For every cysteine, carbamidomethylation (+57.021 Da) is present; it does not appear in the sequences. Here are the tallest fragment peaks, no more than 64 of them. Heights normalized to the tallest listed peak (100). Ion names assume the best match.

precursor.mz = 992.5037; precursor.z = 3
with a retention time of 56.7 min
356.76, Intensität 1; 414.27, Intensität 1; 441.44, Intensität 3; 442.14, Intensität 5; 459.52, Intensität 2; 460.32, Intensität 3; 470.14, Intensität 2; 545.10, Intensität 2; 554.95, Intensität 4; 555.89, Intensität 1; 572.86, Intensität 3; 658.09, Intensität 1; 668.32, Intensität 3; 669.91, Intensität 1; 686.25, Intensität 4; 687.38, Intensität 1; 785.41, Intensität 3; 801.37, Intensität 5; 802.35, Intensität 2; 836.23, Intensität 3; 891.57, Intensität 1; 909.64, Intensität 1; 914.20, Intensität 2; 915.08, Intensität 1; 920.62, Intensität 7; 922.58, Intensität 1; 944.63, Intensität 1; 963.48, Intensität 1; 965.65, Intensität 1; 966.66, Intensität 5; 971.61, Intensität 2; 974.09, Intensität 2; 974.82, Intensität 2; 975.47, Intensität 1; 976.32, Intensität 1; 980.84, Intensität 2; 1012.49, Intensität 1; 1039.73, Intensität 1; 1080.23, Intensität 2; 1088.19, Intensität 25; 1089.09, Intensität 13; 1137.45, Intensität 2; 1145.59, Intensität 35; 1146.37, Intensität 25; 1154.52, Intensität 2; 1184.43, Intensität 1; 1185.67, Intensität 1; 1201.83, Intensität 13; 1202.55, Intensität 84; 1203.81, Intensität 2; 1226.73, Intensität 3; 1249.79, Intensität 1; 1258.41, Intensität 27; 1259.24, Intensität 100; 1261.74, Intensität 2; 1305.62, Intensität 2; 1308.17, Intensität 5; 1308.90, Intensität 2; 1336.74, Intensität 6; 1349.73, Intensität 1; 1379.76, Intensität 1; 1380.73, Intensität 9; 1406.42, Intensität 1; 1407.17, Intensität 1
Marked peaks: y21²⁺ 1202.55; y20²⁺ 1145.59; y22²⁺ 1258.41; y19²⁺ 1088.19; y25³⁺ 920.62; y24²⁺ 1336.74; y23²⁺ 1308.17; b8 801.37; b5-H2O 442.14; b7 686.25; y15²⁺ 836.23; b7-H2O 668.32; y14²⁺ 785.41; b5 460.32; b8 iso1 802.35; b7 iso1 687.38
Shortlist:
* SESGVIIDPFFLTPDHLVAEAENLM(ox)SK, 90%
Mods: oxidation on M25
Monoisotopic mass: 2974.4634 Da
Mass error: +8.7 ppm
Bond coverage: 9 of 26
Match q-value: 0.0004
Source protein: Inosine-5'-monophosphate dehydrogenase (guaB, A0A2T5IIF9)

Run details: The sample analysed here came from Trichococcus patagoniensis. Conditions of this sample: strain: DSM 18806T; material: cells; treatment: growth at 0 °C; extract: French press lysate, in-gel tryptic digest; fraction: gel slice b. The protease used was trypsin. Instrument and fragmentation method: LTQ Orbitrap, CID. Fragment tolerance: 0.5 m/z.